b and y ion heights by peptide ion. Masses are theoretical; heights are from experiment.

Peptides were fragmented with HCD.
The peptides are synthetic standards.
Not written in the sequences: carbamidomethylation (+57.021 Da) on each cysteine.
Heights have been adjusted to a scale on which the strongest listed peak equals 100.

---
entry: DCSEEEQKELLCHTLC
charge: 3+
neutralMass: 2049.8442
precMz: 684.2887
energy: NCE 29
mzs: [179.048, 276.065, 292.133, 363.097, 393.180, 402.181, 458.723, 492.139, 503.693, 530.239, 568.214, 587.291, 621.182, 624.756, 651.321, 690.270, 715.842, 750.225, 780.363, 803.354, 829.843, 844.885, 878.283, 888.401, 916.438, 936.909, 968.416, 1006.378, 1045.480, 1135.421, 1173.575, 1248.505, 1301.634]
intensities: [98, 86, 22, 9, 9, 4, 2, 4, 2, 22, 8, 9, 5, 2, 9, 32, 12, 3, 23, 27, 3, 21, 4, 100, 15, 3, 1, 1, 10, 7, 7, 4, 2]
annotation: ["y1+", "b2+", "y2+", "b3+", "y3+", "y6++", "y7++", "b4+", "b8++", "y4+", "b9++", "y9++", "b5+", "b10++", "y10++", "y5+", "y11++", "b6+", "y12++", "y6+", "b13++", "y13++", "b7+", "y14++", "y7+", "b15++", "y15++", "b8+", "y8+", "b9+", "y9+", "b10+", "y10+"]

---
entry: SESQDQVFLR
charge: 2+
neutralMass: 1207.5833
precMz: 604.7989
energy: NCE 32
mzs: [175.119, 217.082, 288.203, 304.114, 432.173, 435.271, 453.246, 496.762, 534.340, 547.199, 662.398, 774.326, 777.425, 905.484, 992.516]
intensities: [24, 57, 17, 7, 1, 59, 1, 2, 36, 3, 50, 2, 93, 30, 100]
annotation: ["y1+", "b2+", "y2+", "b3+", "b4+", "y3+", "y7++", "y8++", "y4+", "b5+", "y5+", "b7+", "y6+", "y7+", "y8+"]

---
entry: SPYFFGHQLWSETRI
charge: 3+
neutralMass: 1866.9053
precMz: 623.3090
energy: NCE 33
mzs: [132.102, 185.092, 348.155, 389.251, 482.719, 518.293, 585.307, 605.325, 613.817, 687.352, 760.886, 791.405, 836.373, 842.418, 904.489, 1032.547, 1226.628]
intensities: [11, 44, 17, 35, 17, 10, 25, 70, 21, 31, 55, 100, 7, 60, 59, 32, 14]
annotation: ["y1+", "b2+", "b3+", "y3+", "b8++", "y4+", "y9++", "y5+", "y10++", "y11++", "y12++", "y6+", "b7+", "y13++", "y7+", "y8+", "y10+"]

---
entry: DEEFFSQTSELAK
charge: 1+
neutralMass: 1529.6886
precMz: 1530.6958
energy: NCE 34
mzs: [218.150, 245.077, 331.234, 374.119, 460.277, 521.188, 547.309, 648.356, 668.256, 863.447]
intensities: [24, 31, 26, 100, 17, 57, 37, 38, 29, 18]
annotation: ["y2+", "b2+", "y3+", "b3+", "y4+", "b4+", "y5+", "y6+", "b5+", "y8+"]

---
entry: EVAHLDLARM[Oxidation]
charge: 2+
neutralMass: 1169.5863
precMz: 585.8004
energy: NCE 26
mzs: [166.053, 229.118, 393.191, 436.226, 437.214, 471.745, 503.277, 506.276, 521.279, 550.298, 621.302, 665.325, 734.387, 871.445, 942.483]
intensities: [11, 11, 11, 95, 37, 100, 21, 21, 21, 26, 63, 16, 74, 21, 21]
annotation: ["y1+", "b2+", "y3+", "y7++", "b4+", "y8++", "b9++", "y4+", "y9++", "b5+", "y5+", "b6+", "y6+", "y7+", "y8+"]

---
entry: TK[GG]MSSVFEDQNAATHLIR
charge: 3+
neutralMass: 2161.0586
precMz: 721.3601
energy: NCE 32
mzs: [175.119, 269.677, 288.203, 320.200, 344.193, 355.719, 391.238, 401.287, 448.259, 475.233, 512.288, 538.346, 562.265, 569.802, 634.323, 639.394, 649.297, 707.857, 710.431, 726.825, 748.366, 757.392, 781.468, 800.908, 844.424, 895.511, 909.944, 1023.569, 1138.596, 1267.639, 1414.707]
intensities: [48, 12, 25, 7, 46, 5, 5, 30, 6, 35, 8, 41, 8, 12, 15, 78, 16, 46, 100, 7, 62, 15, 81, 18, 37, 85, 54, 30, 49, 39, 33]
annotation: ["y1+", "y4++", "y2+", "y5++", "b2+", "y6++", "y7++", "y3+", "y8++", "b3+", "y9++", "y4+", "b4+", "y10++", "y11++", "y5+", "b5+", "y12++", "y6+", "b12++", "b6+", "y13++", "y7+", "y14++", "y15++", "y8+", "y16++", "y9+", "y10+", "y11+", "y12+"]

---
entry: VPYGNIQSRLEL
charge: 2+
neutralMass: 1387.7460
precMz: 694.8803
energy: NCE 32
mzs: [132.102, 197.128, 360.192, 417.213, 508.270, 515.288, 530.330, 531.256, 564.812, 596.820, 617.362, 629.333, 644.340, 645.346, 745.420, 772.399, 858.504, 972.547, 1029.569, 1192.632, 1289.685]
intensities: [2, 19, 4, 4, 3, 3, 3, 5, 2, 3, 17, 8, 3, 100, 33, 2, 14, 14, 65, 60, 12]
annotation: ["y1+", "b2+", "b3+", "b4+", "b9++", "y9++", "y4+", "b5+", "b10++", "y10++", "y5+", "b11++", "b6+", "y11++", "y6+", "b7+", "y7+", "y8+", "y9+", "y10+", "y11+"]